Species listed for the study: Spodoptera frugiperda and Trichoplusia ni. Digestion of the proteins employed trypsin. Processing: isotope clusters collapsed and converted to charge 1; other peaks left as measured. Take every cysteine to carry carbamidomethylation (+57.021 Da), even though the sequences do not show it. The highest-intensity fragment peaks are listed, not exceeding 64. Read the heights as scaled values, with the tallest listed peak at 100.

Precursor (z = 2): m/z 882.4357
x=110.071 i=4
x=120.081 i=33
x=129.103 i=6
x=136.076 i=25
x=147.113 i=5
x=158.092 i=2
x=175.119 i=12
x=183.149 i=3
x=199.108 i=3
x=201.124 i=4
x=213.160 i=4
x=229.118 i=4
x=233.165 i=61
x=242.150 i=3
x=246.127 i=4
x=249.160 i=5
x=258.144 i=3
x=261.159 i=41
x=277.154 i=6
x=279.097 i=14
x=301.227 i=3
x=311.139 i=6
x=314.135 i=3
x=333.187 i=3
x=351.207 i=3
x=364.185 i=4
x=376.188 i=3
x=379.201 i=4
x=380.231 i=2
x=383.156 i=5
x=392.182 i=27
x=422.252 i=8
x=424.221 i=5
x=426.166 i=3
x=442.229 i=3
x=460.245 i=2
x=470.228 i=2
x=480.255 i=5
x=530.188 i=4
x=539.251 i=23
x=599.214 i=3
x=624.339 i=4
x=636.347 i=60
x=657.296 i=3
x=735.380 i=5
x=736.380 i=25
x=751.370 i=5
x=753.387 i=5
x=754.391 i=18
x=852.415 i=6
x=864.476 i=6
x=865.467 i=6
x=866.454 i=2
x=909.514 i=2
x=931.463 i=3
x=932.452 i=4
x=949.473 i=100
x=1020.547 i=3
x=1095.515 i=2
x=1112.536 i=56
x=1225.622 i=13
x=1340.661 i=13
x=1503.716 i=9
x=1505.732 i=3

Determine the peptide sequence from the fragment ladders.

For the precursor at m/z 882.4357 in charge state 2+, the neutral mass is 1762.857 Da.

y series | from C-terminus | start H2O + H+ (19.018):
y1 175.119: +156.101 = R
y3 333.187: +158.068 = a gap consistent with A + S, or G + T
y4 480.255: +147.068 = F
y? 636.347: +156.092 = a gap consistent with R, or G + V
y? 751.370: +115.023 = D
y? 852.415: +101.045 = T
y? 949.473: +97.058 = P
y? 1112.536: +163.063 = Y
y? 1225.622: +113.086 = L/I
y? 1340.661: +115.039 = D
y? 1503.716: +163.055 = Y
Step from the last y ion to MH+: 260.15 = a gap consistent with F + L/I

b ions: N-terminus first, starting mass one proton (1.007):
b2 261.159: +260.152 = a gap consistent with F + L/I
b3 424.221: +163.062 = Y
b4 539.251: +115.030 = D

Putting the steps together: <260.152>YDLYPTD<156.092>F<158.068>R. This is not a full sequence. Any L could be I.

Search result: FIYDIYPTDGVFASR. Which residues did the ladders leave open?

Gap 260.152 -> FI (260.152)
Gap 156.092 -> GV (156.090)
Gap 158.068 -> AS (158.069)
Peptide mass: 1762.857 Da (calculated).

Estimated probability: 0.99
Peak labels: y1 at 175.119 | y3 at 333.187 | y4 at 480.255 | y6 at 636.347 | y7 at 751.370 | y7(2+) at 376.188 | y8 at 852.415 | y9 at 949.473 | y10 at 1112.536 | y11 at 1225.622 | y12 at 1340.661 | y13 at 1503.716 | b2 at 261.159 | b3 at 424.221 | b4 at 539.251 | y1-17 at 158.092 | y9-18 at 931.463 | y9-17 at 932.452 | y10-17 at 1095.515 | a2 at 233.165 | int(PT) at 199.108 | int(DI-28) at 201.124 | int(DI) at 229.118 | int(IY-28) at 249.160 | int(IY) at 277.154 | int(YD) at 279.097 | int(PTD) at 314.135 | int(IYD) at 392.182 | int(PTDGV) at 470.228 | immonium F at 120.081 | immonium Y at 136.076